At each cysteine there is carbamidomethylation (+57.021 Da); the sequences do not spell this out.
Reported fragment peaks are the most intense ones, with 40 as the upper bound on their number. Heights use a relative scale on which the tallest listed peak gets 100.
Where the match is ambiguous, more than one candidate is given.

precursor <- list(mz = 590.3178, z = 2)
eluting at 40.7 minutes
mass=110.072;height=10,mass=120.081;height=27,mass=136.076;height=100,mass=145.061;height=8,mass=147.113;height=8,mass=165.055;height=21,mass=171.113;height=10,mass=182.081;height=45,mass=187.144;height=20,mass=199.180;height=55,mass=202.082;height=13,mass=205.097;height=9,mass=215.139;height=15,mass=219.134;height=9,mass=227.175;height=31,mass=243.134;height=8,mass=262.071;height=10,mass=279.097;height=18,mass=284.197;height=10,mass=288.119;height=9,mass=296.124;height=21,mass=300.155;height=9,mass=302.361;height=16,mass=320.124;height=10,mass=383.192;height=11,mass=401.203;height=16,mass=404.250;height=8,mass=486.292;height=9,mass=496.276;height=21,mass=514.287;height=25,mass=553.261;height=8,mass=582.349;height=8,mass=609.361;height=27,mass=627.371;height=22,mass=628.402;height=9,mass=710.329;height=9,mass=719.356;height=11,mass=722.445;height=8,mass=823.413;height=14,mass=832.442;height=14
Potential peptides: {"ILTEGLLGSNY": "99%"}
Modifications: none
Chemical formula: C53H86N12O18
Calculated monoisotopic mass: 1178.6183 Da
From protein: Outer membrane lipid asymmetry maintenance protein MlaD (mlaD, A0A2S6F1U2)
Position in protein: 102-112
Species: Legionella pneumophila
Peptide ends: one end was not made by the enzyme
Identified fragments:
136.076 immonium Y
199.180 a2
182.081 y1
227.175 b2
609.361 b6-H2O
514.287 b5
627.371 b6
296.124 y2
496.276 b5-H2O
187.144 internal-LT-CO
279.097 y2-NH3
401.203 internal-LTEG
215.139 internal-LT
202.082 internal-SN
284.197 internal-GLL
171.113 internal-GL
486.292 a5
300.155 internal-EGL
288.119 internal-TEG
145.061 internal-GS
553.261 y5
722.445 b7-H2O

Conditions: Material from Legionella pneumophila was analysed. Proteins were digested with trypsin. Fragmentation by HCD; spectra measured on Q Exactive.